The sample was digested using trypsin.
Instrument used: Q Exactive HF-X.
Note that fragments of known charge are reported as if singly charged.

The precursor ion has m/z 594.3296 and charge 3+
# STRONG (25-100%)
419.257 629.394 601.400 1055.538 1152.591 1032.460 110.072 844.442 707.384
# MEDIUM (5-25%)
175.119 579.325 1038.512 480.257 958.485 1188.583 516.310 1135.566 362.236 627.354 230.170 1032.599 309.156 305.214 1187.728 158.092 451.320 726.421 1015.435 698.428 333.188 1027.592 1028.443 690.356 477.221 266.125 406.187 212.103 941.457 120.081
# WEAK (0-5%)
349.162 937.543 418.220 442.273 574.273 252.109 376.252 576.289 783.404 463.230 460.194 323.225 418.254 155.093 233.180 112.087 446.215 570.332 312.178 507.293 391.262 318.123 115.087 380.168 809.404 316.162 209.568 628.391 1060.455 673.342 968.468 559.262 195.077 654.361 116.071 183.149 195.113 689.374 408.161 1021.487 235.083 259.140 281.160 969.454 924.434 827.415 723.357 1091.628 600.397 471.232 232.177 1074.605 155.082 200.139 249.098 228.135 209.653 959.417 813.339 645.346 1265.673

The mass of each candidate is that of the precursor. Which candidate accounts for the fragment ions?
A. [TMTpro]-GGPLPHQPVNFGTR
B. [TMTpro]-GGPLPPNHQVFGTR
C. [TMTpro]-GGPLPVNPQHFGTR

(B)
Count of matched b and y ions: 10 for A, 16 for B and 11 for C.

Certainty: confident
Ions assigned:
110.072 → H immonium
112.087 → R-NH3 immonium
120.081 → F immonium
155.082 → int(GP)
158.092 → y1-NH3
175.119 → y1
195.113 → int(PP)
200.139 → int(QV-CO)
212.103 → int(PN)
228.135 → int(QV)
252.109 → int(NH)
259.140 → y2-NH3
266.125 → int(HQ)
281.160 → y5-H2O++
305.214 → whole tag
309.156 → int(PPN)
316.162 → y3-NH3
333.188 → y3
349.162 → int(PNH)
362.236 → b1
380.168 → int(NHQ)
391.262 → a2
419.257 → b2
446.215 → int(PPNH)
463.230 → y4-NH3
471.232 → y8-NH3++
477.221 → int(PNHQ)
480.257 → y4
516.310 → b3
574.273 → int(PPNHQ)
576.289 → int(PNHQV)
579.325 → y5
601.400 → a4
629.394 → b4
673.342 → int(PPNHQV)
689.374 → y6-H2O
690.356 → y6-NH3
707.384 → y6
723.357 → int(PNHQVF)
827.415 → y7-NH3
844.442 → y7
937.543 → b7
941.457 → y8-NH3
958.485 → y8
1038.512 → y9-NH3
1055.538 → y9
1074.605 → b8
1135.566 → y10-NH3
1152.591 → y10
1265.673 → y11